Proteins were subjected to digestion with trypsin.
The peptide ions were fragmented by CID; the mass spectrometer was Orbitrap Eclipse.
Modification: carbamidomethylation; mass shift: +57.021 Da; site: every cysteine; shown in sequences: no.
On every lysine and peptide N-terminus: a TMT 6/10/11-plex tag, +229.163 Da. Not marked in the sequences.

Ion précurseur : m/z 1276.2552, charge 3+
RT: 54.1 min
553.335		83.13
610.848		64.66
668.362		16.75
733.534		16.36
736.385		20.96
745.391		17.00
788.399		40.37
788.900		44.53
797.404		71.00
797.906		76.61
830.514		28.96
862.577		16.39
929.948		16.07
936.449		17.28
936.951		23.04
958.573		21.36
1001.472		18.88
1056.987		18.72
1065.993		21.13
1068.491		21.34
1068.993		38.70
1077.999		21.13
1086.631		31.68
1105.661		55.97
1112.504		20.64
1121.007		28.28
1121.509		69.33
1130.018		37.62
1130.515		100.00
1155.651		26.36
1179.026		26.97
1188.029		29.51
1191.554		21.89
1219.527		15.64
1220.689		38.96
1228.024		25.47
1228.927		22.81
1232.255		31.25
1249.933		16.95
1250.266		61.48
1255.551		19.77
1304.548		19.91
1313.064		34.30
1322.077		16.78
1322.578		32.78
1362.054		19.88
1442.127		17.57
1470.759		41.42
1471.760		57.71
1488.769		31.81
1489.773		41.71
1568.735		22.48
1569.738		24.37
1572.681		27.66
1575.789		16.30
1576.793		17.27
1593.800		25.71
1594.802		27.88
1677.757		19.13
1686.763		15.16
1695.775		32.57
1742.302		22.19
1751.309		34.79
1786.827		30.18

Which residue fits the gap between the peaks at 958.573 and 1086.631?
The residue matching the gap of 128.058 is glutamine (Q), residue mass 128.059.

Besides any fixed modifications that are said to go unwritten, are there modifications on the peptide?
Yes, report phosphorylation on S6.

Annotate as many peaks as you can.
553.335 = y5^2; 610.848 = y6^2; 668.362 = y7^2; 733.534 = y2; 788.399 = y9-18^2; 788.900 = y9-18^2 iso1; 797.404 = y9^2; 797.906 = y9^2 iso1; 830.514 = b3; 862.577 = y3; 936.449 = y11^2; 936.951 = y11^2 iso1; 958.573 = b4; 1056.987 = y13-17^2; 1068.491 = b14-98^2; 1068.993 = b14-98^2 iso1; 1086.631 = b5; 1105.661 = y5; 1121.007 = y14-18^2; 1121.509 = y14-17^2; 1130.018 = y14^2; 1130.515 = y14^2 iso1; 1155.651 = b6-98; 1220.689 = y6; 1322.077 = y18-98^2; 1322.578 = y18-98^2 iso1; 1362.054 = y18-18^2; 1470.759 = b9-98; 1471.760 = b9-98 iso1; 1568.735 = b9; 1569.738 = b9 iso1; 1575.789 = y9-18; 1576.793 = y9-18 iso1; 1593.800 = y9; 1594.802 = y9 iso1

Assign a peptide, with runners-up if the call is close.
KNEQQS(ph)AEDEEEYDEEDDNEEKK (confidence 98%)

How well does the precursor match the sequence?
m/z (calc) = 1276.2540; error = +1.0 ppm.

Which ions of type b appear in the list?
b3, b4, b5 and b9.